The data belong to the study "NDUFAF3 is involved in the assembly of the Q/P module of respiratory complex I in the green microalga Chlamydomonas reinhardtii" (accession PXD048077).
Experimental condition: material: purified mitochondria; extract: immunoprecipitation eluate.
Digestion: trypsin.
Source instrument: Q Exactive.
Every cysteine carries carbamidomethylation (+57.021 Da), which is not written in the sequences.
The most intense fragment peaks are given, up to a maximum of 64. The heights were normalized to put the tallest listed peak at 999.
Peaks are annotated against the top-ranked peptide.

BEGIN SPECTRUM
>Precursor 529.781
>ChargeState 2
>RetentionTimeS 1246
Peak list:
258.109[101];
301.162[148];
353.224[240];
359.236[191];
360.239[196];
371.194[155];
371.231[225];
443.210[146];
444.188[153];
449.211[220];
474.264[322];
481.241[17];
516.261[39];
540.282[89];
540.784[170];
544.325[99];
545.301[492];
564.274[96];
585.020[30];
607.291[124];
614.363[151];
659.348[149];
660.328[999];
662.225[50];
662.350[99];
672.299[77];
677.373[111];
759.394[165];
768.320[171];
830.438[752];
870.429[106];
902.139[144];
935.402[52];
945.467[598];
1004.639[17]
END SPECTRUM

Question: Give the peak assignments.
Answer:
660.328  y6+
830.438  y8+
945.467  y9+
545.301  y5+
474.264  y4+
359.236  y3+
759.394  y7+
371.194  y7-H2O++
258.109  internal AN[+0.9840]A

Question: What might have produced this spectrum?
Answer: IDAVDAN[+0.9840]AIR (high, 99%)

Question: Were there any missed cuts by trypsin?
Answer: No site was missed.

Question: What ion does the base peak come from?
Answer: That peak, m/z 660.328, is y6+: the last 6 residues (DANAIR), charge 1+.